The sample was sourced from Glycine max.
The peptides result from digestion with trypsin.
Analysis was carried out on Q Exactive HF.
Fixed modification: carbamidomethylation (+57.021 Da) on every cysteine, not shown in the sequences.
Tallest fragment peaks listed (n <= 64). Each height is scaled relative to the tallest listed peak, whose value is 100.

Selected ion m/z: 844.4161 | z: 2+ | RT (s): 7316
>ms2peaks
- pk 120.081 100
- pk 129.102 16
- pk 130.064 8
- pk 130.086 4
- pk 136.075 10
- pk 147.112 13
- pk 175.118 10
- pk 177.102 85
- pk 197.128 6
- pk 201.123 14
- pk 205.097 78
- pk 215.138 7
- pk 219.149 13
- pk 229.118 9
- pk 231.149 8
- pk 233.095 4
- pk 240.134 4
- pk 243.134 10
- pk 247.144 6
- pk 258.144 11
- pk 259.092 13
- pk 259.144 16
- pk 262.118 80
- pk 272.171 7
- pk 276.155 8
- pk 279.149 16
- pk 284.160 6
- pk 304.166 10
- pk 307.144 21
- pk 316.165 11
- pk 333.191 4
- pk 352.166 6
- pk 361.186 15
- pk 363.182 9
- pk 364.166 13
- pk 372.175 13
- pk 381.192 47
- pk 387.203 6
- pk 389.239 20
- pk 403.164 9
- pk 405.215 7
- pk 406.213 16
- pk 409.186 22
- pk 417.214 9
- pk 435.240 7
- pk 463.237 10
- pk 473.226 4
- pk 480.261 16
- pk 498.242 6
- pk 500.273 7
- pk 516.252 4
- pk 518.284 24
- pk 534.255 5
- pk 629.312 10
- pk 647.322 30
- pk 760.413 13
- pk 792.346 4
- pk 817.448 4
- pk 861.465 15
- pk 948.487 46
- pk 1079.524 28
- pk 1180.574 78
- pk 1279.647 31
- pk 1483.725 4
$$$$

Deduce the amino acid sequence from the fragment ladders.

Neutral precursor mass: 1686.818 Da, from m/z 844.4161 at charge 2+.

From the C-terminus, the y series, with water plus one proton (19.018) as its origin:
y1 147.112: +128.094 = K
y2 276.155: +129.043 = E
y3 389.239: +113.084 = L/I
y4 518.284: +129.045 = E
y5 647.322: +129.038 = E
y6 760.413: +113.091 = L/I
y7 861.465: +101.052 = T
y8 948.487: +87.022 = S
y9 1079.524: +131.037 = M
y10 1180.574: +101.050 = T
y11 1279.647: +99.073 = V
y13 1483.725: +204.078 = a gap, perhaps F + G
From the end of the y ladder to the whole peptide (MH+): 204.10 = a gap, perhaps F + G

b ladder (N-terminus first), start = proton (1.007):
b2 205.097: +204.090 = a gap, perhaps F + G
b3 262.118: +57.021 = G
b4 409.186: +147.068 = F

Reading, N- to C-terminus: {204.090}GFVTMSTLEELEK (unresolved stretches are given as masses). L is written for L/I.

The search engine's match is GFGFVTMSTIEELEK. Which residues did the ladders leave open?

The gap of 204.090 is GF, calculated 204.090.
The whole peptide comes to 1686.817 Da, against 1686.818 measured.

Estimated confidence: 99%
Annotated peaks:
y1 147.11
y2 276.16
y3 389.24
y4 518.28
y5 647.32
y6 760.41
y7 861.47
y8 948.49
y9 1079.52
y10 1180.57
y11 1279.65
y13 1483.73
b2 205.10
b3 262.12
b4 409.19
y1-H2O 129.10
y1-NH3 130.09
y2-H2O 258.14
y4-H2O 500.27
y5-H2O 629.31
a2 177.10
a4 381.19
internal TI-H2O 197.13
internal VT 201.12
internal TI 215.14
internal FV-CO 219.15
internal TM 233.10
internal IE 243.13
internal FV 247.14
internal EE 259.09
internal GFV 304.17
internal FGF 352.17
internal IEE 372.18
internal GFVT 405.22
internal TIEE 473.23
imm F 120.08